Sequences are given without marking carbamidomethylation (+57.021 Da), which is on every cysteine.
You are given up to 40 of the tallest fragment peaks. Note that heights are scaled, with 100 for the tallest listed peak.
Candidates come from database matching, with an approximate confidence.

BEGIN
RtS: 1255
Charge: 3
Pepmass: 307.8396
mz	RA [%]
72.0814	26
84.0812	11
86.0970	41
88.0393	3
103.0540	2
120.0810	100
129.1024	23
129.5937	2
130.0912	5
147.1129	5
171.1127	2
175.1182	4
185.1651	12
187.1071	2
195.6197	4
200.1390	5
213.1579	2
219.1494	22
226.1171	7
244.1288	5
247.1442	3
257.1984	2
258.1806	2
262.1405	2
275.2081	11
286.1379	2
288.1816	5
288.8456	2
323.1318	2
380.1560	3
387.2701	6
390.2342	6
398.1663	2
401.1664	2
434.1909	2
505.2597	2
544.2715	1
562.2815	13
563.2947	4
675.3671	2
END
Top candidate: FVLGDDKK
Confidence in the match: 99%
Could also be: none in contention
Mods: none
Monoisotopic mass: 920.4967 Da
Mass error: +0.3 ppm
Matched intensity: 86%
Cleavages seen: 6 of 7
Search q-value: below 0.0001
From protein: PTS system sucrose-specific EIIBCA component (SP_1884, A0A0H2URK8)
Location: 33-40
Peak labels: 72.0814: immonium V, 84.0812: immonium K-NH3, 86.0970: immonium L/I, 88.0393: immonium D, 120.0810: immonium F, 129.1024: y1-H2O, 129.5937: y2-NH3^2+, 147.1129: y1, 171.1127: LG internal, 185.1651: VL-CO internal, 187.1071: y3-NH3^2+, 195.6197: y3^2+, 213.1579: VL internal, 219.1494: a2, 244.1288: y4-H2O^2+, 247.1442: b2, 257.1984: y2-H2O, 258.1806: y2-NH3, 275.2081: y2, 286.1379: LGD internal, 390.2342: y3, 401.1664: LGDD internal, 505.2597: y4, 544.2715: y5-H2O, 562.2815: y5, 675.3671: y6

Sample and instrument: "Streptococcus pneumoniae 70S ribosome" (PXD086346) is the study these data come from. Taxon: Streptococcus pneumoniae TIGR4. Experimental condition: strain: TIGR4; material: purified 70S ribosome; genotype: wild type; extract: in-gel trypsin digest, three gel slices. The proteins were cleaved with trypsin. Measured on Q Exactive HF.